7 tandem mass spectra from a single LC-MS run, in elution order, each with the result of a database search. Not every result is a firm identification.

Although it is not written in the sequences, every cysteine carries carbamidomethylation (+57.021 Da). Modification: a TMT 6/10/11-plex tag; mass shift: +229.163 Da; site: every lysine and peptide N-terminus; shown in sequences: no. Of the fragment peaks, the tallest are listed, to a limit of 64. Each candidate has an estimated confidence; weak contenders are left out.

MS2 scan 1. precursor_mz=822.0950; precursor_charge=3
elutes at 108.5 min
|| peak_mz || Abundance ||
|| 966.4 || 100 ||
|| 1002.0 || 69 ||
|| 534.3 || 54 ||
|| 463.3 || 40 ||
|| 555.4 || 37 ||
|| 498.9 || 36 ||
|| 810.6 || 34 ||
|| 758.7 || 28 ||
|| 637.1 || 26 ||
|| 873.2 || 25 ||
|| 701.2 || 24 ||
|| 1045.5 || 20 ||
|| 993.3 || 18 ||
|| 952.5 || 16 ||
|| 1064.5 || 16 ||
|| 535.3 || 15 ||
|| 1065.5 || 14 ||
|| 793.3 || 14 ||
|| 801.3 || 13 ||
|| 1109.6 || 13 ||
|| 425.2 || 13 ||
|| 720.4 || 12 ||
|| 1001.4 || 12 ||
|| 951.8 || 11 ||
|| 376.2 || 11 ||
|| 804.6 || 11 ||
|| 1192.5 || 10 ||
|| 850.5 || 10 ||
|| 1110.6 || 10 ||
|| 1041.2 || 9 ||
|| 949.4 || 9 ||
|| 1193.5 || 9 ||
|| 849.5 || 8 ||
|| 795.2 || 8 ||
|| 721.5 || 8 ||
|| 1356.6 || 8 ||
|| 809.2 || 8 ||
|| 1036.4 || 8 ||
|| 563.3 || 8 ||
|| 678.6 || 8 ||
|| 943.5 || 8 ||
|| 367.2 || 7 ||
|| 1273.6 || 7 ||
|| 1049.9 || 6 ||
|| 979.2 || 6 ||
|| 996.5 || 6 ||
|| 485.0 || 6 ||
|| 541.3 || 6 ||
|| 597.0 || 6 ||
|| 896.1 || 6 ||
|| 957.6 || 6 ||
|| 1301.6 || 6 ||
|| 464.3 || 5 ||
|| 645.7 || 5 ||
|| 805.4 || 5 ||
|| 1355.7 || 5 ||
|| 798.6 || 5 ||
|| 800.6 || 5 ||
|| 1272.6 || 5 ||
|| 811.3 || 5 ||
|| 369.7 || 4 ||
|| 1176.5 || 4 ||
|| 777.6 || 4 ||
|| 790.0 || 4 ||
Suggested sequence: HPVTGQFLYQDS[+27.9949]NWASK [strong, 90%]
Fragment annotation:
b14++: 966.4
y3: 534.3
y2: 463.3
b8++: 555.4
b7++: 498.9
b11++: 758.7
b9++: 637.1
b13++: 873.2
b10++: 701.2
y7: 1064.5
y3 isotope: 535.3
b8: 1109.6
b6++: 425.2
y4: 720.4
b15++ or y15++: 1001.4
y14++: 951.8
y1: 376.2
y8: 1192.5
b8 isotope: 1110.6
y6: 949.4
y8 isotope: 1193.5
b6: 849.5
b3: 563.3
y9++: 678.6
b1: 367.2
b7: 996.5
y8++: 597.0
b2: 464.3
y9: 1355.7
b9: 1272.6

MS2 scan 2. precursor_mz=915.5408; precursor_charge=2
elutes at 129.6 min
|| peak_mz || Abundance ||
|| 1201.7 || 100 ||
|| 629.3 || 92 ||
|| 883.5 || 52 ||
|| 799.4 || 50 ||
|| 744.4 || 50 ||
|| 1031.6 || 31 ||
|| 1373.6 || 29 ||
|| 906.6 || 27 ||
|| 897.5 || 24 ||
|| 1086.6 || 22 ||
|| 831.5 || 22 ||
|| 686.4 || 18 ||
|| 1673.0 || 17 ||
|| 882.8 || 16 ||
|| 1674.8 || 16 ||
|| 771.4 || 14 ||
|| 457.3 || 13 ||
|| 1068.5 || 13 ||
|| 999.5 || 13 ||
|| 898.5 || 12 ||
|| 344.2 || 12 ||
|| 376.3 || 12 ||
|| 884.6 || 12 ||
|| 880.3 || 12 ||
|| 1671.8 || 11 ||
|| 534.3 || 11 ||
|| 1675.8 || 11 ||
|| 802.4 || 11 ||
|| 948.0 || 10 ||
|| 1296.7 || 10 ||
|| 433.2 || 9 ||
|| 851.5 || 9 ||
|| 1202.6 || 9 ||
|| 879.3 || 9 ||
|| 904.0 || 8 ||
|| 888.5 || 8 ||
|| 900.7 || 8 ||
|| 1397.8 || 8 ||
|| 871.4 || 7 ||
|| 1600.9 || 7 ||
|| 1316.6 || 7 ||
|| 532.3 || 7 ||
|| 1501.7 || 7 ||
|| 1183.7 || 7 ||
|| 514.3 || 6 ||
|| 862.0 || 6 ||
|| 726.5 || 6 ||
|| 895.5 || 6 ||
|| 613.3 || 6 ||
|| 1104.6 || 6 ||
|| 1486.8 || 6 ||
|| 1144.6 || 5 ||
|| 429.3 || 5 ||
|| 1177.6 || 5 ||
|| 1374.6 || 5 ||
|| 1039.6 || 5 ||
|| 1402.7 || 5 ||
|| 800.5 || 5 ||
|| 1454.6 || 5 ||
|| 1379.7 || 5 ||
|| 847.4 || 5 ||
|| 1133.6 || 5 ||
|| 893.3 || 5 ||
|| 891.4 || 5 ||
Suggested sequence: NIGN[+0.9840]GIISSPLTGK [very strong, 99%]
Fragment annotation:
y10: 1201.7
b4: 629.3
b6: 799.4
y5: 744.4
y8: 1031.6
y12: 1373.6
precursor-H2O++: 906.6
b9: 1086.6
y6: 831.5
b5: 686.4
a6: 771.4
b2: 457.3
b9-H2O: 1068.5
b8: 999.5
b1: 344.2
y1: 376.3
y3: 534.3
b11: 1296.7
y2: 433.2
y10 isotope: 1202.6
b12: 1397.8
b3: 514.3
y5-H2O: 726.5
b7-NH3: 895.5
y13: 1486.8
y9: 1144.6
a2: 429.3
y12 isotope: 1374.6
b6 isotope: 800.5
b12-H2O: 1379.7

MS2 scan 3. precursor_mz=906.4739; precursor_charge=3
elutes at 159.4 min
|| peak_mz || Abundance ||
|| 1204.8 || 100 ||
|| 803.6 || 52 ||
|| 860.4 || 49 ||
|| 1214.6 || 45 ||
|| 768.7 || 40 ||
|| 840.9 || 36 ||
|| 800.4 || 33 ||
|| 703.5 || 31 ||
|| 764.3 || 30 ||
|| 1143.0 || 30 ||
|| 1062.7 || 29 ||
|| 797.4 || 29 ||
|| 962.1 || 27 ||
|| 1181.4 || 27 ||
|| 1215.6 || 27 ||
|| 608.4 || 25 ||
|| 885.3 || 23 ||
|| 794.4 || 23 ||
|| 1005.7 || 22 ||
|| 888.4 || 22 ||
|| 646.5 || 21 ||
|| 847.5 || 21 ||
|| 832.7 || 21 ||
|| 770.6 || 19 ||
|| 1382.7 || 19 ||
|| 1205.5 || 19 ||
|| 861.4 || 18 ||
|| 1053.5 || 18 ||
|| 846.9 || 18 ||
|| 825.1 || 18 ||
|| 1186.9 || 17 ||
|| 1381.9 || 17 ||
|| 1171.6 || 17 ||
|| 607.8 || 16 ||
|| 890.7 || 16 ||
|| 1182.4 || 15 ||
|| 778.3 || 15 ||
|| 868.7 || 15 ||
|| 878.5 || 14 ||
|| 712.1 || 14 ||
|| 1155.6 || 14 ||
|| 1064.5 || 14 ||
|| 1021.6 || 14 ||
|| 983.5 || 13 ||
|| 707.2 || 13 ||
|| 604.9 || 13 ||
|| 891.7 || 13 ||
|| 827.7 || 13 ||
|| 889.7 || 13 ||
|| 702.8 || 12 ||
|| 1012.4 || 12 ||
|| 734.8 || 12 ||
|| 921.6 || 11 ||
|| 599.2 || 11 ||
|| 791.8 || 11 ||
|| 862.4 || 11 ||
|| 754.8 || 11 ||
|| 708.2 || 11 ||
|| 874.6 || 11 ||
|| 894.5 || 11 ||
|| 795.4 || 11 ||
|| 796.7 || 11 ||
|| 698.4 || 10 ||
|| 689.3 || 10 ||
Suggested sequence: DPHVAM[+15.9949]QALTLLGACVSNCGK picked at isotope +1 [very strong, 98%]
Fragment annotation:
b12++: 768.7
b18++: 1062.7
b16++: 962.1
y9: 1181.4
y5: 794.4
b17++: 1005.7
b14++: 832.7
y7: 1053.5
y14++: 846.9
y20++: 1186.9
y9 isotope: 1182.4
b6-H2O: 878.5
b11++: 712.1
y4: 707.2
b9++: 604.9
y5 isotope: 795.4

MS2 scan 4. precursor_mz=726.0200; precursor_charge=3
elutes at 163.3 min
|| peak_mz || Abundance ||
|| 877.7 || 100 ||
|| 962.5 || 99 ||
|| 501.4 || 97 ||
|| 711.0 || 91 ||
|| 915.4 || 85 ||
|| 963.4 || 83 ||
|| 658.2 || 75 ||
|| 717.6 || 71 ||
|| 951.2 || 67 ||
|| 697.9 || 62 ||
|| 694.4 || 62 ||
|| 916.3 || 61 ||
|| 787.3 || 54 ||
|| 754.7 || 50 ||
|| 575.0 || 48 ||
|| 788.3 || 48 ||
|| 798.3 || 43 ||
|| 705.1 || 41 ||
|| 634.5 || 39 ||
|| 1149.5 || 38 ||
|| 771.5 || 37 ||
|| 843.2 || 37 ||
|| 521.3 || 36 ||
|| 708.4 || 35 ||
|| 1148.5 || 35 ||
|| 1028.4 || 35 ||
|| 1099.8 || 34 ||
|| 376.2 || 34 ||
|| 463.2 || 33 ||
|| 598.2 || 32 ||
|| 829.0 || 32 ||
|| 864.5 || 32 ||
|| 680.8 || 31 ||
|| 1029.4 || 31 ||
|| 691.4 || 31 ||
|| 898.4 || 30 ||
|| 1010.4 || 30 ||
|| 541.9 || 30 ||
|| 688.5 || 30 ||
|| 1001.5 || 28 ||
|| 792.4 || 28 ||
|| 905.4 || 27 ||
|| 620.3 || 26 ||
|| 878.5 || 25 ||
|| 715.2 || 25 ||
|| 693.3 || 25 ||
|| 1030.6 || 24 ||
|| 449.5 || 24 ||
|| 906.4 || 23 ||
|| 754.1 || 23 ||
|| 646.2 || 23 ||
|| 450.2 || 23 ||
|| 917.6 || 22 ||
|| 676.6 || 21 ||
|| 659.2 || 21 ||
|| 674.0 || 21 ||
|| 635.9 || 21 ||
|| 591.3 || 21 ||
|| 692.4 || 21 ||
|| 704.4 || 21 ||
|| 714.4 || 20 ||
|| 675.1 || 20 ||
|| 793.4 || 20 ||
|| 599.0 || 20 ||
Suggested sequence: NFEATLGWLQEHACS[+27.9949]R [strong, 90%]
Fragment annotation:
b7: 962.5
y7: 915.4
y5: 658.2
y7 isotope: 916.3
y6: 787.3
b8++: 575.0
y4: 521.3
b8: 1148.5
y8: 1028.4
a2: 463.2
b4: 691.4
y8-H2O: 1010.4
b15++: 1001.5
b5: 792.4
b6: 905.4
b3: 620.3
y11++: 693.3
y3: 450.2
y5 isotope: 659.2

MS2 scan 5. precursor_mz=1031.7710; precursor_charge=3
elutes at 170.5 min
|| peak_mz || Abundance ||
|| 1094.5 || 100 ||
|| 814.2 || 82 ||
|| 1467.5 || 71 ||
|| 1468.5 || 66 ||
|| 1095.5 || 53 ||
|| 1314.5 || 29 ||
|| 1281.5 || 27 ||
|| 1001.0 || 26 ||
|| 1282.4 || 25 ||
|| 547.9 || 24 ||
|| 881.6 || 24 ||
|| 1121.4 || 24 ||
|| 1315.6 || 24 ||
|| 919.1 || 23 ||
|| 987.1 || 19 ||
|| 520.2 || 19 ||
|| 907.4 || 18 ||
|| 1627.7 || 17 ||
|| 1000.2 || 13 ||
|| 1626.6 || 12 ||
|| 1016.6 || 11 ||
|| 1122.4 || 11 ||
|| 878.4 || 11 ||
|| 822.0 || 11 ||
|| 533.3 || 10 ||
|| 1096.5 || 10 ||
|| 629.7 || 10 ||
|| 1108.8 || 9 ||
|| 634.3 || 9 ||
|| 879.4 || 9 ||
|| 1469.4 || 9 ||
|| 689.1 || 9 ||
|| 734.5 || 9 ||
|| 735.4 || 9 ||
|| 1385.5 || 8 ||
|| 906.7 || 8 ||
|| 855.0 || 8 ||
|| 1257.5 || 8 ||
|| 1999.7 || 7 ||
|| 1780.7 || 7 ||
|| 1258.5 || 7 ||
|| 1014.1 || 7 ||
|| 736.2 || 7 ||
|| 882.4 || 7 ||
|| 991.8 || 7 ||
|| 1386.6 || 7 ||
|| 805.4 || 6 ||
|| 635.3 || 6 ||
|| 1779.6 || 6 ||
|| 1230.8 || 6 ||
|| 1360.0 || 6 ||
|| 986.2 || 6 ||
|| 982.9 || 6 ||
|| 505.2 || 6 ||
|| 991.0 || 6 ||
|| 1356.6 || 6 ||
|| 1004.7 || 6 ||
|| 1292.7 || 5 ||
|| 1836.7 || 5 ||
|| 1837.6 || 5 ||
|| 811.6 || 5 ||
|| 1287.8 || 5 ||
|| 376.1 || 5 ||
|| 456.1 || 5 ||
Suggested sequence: D[-18.0106]GSDYEGWCWPGSAGYPDFTNPTM[+15.9949]R [very weak, 30%] / DGSD[-18.0106]YEGWCWPGSAGYPDFTNPTM[+15.9949]R [very weak, 30%] / DGS[-18.0106]DYEGWCWPGSAGYPDFTNPTM[+15.9949]R [very weak, 15%] / DGSDYE[-18.0106]GWCWPGSAGYPDFTNPTM[+15.9949]R [very weak, 5%]
Fragment annotation for the first candidate:
y9: 1094.5
y15++: 814.2
b10: 1467.5
b10 isotope: 1468.5
y9 isotope: 1095.5
y11: 1314.5
b9: 1281.5
b9 isotope: 1282.4
y9++: 547.9
b14-H2O++: 881.6
b8: 1121.4
y11 isotope: 1315.6
b15++: 919.1
y17++: 987.1
y4: 520.2
b16++: 1000.2
y15: 1626.6
b8 isotope: 1122.4
b6: 878.4
y19++: 1108.8
y5: 634.3
b10++: 734.5
y6: 735.4
y12: 1385.5
y16++: 906.7
b13++: 855.0
y10: 1257.5
b16: 1999.7
b14 isotope: 1780.7
y10 isotope: 1258.5
b14: 1779.6
b15: 1836.7
b15 isotope: 1837.6

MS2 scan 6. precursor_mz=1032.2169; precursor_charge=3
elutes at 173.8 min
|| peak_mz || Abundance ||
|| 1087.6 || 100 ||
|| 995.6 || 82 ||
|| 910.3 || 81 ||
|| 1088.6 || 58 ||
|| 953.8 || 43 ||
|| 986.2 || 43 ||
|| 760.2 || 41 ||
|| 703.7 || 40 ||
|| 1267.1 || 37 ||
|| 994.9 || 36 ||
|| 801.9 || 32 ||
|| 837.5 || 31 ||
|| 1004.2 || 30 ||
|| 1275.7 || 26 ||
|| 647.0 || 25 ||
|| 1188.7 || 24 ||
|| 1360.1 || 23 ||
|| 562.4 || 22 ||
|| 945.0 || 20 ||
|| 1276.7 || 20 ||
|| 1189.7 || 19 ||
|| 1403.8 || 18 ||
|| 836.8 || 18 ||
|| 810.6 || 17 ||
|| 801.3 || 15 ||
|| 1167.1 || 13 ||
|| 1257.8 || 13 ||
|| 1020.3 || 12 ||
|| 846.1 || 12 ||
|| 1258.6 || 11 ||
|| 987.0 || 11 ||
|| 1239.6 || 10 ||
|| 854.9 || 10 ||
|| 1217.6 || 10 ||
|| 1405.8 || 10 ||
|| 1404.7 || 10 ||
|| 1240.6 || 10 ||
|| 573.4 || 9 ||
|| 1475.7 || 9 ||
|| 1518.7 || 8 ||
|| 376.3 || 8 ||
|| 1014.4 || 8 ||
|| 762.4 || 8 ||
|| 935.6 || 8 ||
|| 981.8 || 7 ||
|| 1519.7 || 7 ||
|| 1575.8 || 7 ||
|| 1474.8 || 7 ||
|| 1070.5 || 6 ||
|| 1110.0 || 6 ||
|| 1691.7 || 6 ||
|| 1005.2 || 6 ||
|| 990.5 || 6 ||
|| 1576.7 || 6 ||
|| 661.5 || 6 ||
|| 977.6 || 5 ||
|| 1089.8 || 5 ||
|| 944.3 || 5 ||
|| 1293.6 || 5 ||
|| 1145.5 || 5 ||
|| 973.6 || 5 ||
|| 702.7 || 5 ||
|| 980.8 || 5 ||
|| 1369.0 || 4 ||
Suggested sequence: QHFFNQNFLLTAQSTPNNTVWK picked at isotope +1 [weak, 60%] / Q[+0.9840]HFFNQNFLLTAQSTPNNTVWK [very weak, 5%] / QHFFNQNFLLTAQ[+0.9840]STPNNTVWK [very weak, 5%] / QHFFN[+0.9840]QNFLLTAQSTPNNTVWK [very weak, 5%] / something unlisted [very weak, 25%]
Fragment annotation for the first candidate:
y7: 1087.6
b13++: 910.3
y7 isotope: 1088.6
b14++: 953.8
b10++: 760.2
b9++: 703.7
b20++: 1267.1
b15-H2O++: 994.9
b11-H2O++ or b11-NH3++: 801.9
b15++: 1004.2
y9: 1275.7
b8++: 647.0
y8: 1188.7
y2: 562.4
y9 isotope: 1276.7
y8 isotope: 1189.7
y10: 1403.8
b11++: 810.6
b18++: 1167.1
b20-H2O++: 1257.8
b12++: 846.1
b19++ or y19-H2O++: 1217.6
b9: 1405.8
y10 isotope: 1404.7
b7++: 573.4
b10: 1518.7
y1: 376.3
b6-NH3: 1014.4
y4: 762.4
b10 isotope: 1519.7
y12: 1575.8
y11: 1474.8
y7-NH3: 1070.5
y6: 990.5
y12 isotope: 1576.7
y3: 661.5
b7: 1145.5
y6-NH3: 973.6
y21++: 1369.0

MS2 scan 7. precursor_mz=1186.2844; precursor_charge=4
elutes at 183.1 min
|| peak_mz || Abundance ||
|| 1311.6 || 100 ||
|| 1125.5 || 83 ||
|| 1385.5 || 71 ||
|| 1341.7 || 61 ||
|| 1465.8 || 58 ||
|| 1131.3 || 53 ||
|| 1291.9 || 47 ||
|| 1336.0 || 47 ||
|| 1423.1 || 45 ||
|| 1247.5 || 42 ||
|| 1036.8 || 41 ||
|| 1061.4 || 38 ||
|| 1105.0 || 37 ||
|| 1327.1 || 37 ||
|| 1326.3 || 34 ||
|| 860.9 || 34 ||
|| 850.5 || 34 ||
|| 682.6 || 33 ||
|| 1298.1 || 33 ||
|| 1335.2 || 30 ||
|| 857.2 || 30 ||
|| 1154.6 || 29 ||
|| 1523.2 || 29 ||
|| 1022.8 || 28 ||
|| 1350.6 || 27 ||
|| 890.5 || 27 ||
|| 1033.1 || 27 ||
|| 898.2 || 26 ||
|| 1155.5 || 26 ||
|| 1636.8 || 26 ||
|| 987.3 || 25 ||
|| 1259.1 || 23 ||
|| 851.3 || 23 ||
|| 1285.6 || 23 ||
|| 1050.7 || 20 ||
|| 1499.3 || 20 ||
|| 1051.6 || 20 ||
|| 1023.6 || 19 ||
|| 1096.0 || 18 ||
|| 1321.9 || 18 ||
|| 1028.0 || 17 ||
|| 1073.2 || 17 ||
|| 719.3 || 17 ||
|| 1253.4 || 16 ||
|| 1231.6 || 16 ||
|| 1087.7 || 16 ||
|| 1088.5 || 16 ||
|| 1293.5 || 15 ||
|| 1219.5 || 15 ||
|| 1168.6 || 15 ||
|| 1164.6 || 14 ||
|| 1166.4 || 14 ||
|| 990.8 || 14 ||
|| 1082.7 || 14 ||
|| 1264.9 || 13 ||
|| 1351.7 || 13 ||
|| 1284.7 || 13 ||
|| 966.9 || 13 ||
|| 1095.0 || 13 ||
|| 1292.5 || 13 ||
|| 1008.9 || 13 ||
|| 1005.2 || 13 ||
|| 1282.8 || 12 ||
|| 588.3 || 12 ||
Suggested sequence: M[+15.9949]ACGGHGYSHCSGLPNIYVNFTPSCTFEGENTVMMLQTAR picked at isotope +2 [strong, 85%] / M[+15.9949]ACGGHGYSHCSGLPN[+0.9840]IYVNFTPSCTFEGENTVMMLQTAR picked at isotope +1 [very weak, 10%]
Fragment annotation for the first candidate:
b34+++: 1341.7
y18++: 1036.8
b8-H2O: 1061.4
b18++: 1105.0
b22-H2O++: 1326.3
b14++: 860.9
y7: 850.5
b22++: 1335.2
y12: 1350.6
y7 isotope: 851.3
b10-H2O: 1285.6
y9: 1050.7
y6: 719.3
y11: 1293.5
y10: 1164.6
b9: 1166.4
y12 isotope: 1351.7
b21++: 1284.7
b25+++: 1005.2
y5: 588.3

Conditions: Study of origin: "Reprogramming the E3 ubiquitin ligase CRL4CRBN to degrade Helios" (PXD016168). The sample analysed here came from Homo sapiens. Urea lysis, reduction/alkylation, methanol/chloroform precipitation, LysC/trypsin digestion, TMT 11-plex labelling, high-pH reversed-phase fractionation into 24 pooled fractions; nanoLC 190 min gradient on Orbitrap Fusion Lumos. Conditions of this sample: run type: fraction series; strain: Jurkat; material: cells; health: T-cell acute lymphoblastic leukemia cell line; time: 4 hours; tmt channels: vehicle (DMSO) x3, ALV1 1 µM, ALV2 1 µM; fraction: 4. Protein digestion was performed with trypsin. MS2 spectra: CID, acquired on Orbitrap Fusion Lumos. Fragment m/z values are accurate only to about 0.5.